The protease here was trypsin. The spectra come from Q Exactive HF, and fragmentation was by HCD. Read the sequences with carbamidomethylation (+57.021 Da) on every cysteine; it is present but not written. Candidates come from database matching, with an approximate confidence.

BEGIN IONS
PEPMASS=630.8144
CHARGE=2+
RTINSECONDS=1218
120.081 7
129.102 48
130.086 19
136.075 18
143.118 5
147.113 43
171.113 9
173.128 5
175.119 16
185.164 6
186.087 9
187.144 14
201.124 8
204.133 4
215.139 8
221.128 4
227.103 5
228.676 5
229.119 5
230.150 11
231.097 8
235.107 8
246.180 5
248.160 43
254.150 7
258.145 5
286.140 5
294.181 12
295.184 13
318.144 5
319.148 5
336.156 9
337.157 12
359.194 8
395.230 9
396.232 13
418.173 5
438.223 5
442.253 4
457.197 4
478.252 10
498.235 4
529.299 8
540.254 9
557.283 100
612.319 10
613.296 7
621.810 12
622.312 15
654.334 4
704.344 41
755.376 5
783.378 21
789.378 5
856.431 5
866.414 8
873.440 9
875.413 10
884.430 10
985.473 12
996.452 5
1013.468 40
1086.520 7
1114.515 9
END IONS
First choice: RVWDPETETK (confidence 99%)
Mods: none
Theoretical neutral mass: 1259.6146 Da
Precursor error: -0.3 ppm
Share of listed intensity explained: 62%
Bonds covered: 7 of 9
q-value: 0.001
Neutral mass: 1259.614 Da
Order not shown by the fragments: R1-W3
Explained peaks: y1 = 147.113, y2 = 248.160, y4 = 478.252, y6 = 704.344, b3 = 442.253, b4 = 557.283, b5 = 654.334, b6 = 783.378, b7 = 884.430, b8 = 1013.468, b9 = 1114.515, y1-H2O = 129.102, y1-NH3 = 130.086, y2-H2O = 230.150, y3-H2O = 359.194, b4-NH3 = 540.254, b7-H2O = 866.414, b8-H2O++ = 498.235, a7 = 856.431, a8 = 985.473, a9 = 1086.520, p-H2O++ = 621.810, internal-PE = 227.103, internal-ET = 231.097, p-H2O++ isotope = 622.312